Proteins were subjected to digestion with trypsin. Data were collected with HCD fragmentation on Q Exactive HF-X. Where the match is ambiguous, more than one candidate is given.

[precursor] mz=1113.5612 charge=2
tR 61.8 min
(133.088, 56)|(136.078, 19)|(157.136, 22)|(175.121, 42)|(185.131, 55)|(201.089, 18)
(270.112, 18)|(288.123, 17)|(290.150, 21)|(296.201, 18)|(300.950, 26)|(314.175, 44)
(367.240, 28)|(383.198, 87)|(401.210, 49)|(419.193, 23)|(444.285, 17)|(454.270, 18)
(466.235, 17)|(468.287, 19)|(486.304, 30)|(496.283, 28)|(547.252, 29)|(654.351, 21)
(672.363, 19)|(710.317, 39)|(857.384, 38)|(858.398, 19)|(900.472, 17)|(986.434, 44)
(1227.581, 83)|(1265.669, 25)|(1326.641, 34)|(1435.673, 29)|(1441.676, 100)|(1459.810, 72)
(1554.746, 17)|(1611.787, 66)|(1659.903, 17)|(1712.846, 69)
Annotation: 175.121: y1 +R, 290.150: y2 +D, 419.193: y3 +E, 547.252: y4 +Q, 710.317: y5 +Y, 857.384: y6 +F, 986.434: y7 +E, 1227.581: y9 +IQ, 1326.641: y10 +V, 1441.676: y11 +D, 1554.746: y12 +I, 1611.787: y13 +G, 1712.846: y14 +T, 185.131: b2 +IA, 314.175: b3 +E, 401.210: b4 +S, 672.363: b7 +ITG, 900.472: b9 +ID, 383.198: b4-18, 496.283: b5-18, 654.351: b7-18, 157.136: a2, 201.089: int(AE), 270.112: int(AES-18), 288.123: int(AES), 136.078: imm Y
Plausible peptides:
  IAESITGIDVIQEFYQEDR	almost certain
Modifications: none
Elemental formula: C98H152N24O35
Calculated mass: 2225.0852 Da
Precursor mass error: +10.2 ppm
Backbone bonds with an ion: 16 of 18
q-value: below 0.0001
Residues the ladder does not order: I1-A2, I11-Q12